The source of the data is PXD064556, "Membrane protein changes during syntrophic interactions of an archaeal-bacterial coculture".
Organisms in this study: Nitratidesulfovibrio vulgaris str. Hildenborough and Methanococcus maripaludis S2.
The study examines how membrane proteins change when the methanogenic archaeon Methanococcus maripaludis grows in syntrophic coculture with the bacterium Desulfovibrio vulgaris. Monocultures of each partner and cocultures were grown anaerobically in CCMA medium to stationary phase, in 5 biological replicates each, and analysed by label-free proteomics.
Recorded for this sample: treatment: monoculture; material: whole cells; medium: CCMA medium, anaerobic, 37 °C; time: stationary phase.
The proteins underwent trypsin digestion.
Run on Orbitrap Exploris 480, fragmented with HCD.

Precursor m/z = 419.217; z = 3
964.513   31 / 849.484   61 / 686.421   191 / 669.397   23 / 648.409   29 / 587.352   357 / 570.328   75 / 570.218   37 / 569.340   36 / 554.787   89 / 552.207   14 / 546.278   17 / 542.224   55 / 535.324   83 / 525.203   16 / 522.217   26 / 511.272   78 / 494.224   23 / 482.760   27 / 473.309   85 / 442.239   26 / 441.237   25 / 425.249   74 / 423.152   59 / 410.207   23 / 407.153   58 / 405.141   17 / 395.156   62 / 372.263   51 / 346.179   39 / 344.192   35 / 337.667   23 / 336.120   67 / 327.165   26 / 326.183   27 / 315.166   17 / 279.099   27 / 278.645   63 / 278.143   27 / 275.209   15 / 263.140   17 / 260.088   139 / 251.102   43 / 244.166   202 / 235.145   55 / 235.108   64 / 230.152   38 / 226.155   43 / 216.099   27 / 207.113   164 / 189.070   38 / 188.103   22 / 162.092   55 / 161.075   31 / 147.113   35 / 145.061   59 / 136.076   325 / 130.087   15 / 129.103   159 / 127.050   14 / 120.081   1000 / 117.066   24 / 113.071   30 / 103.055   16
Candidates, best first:
1) FSGDYVNTKPK (prob. 99%)
Monoisotopic mass: 1254.6245 Da | Share of listed intensity explained: 85% | Bond coverage: 10 of 10
Annotation:
- 120.081: imm(F)
- 587.352: y(5)
- 136.076: imm(Y)
- 244.166: y(2)
- 686.421: y(6)
- 207.113: a(2)
- 129.103: y(1)-H2O
- 260.088: internal SGD
- 554.787: y(10)^2
- 473.309: y(4)
- 511.272: y(9)^2
- 570.328: y(5)-NH3
- 425.249: y(7)^2
- 336.120: internal GDY
- 235.108: b(2)
- 849.484: y(7)
- 423.152: internal SGDY
- 145.061: internal SG
- 407.153: b(4)
- 542.224: a(5)
- 235.145: internal YV-CO
- 372.263: y(3)
- 251.102: internal DY-CO
- 226.155: y(2)-H2O
- 230.152: internal TK
- 570.218: b(5)
- 569.340: y(5)-H2O
- 147.113: y(1)
- 344.192: internal NTK
- 964.513: y(8)
- 326.183: internal NTK-H2O
- 216.099: internal NT
- 482.760: y(8)^2
- 279.099: internal DY
- 117.066: internal SG-CO
- 669.397: y(6)-NH3
- 188.103: internal NT-CO
- 546.278: y(10)-NH3^2
- 263.140: internal YV
- 315.166: internal VNT
- 130.087: y(1)-NH3
- 127.050: internal SG-H2O
- 552.207: b(5)-H2O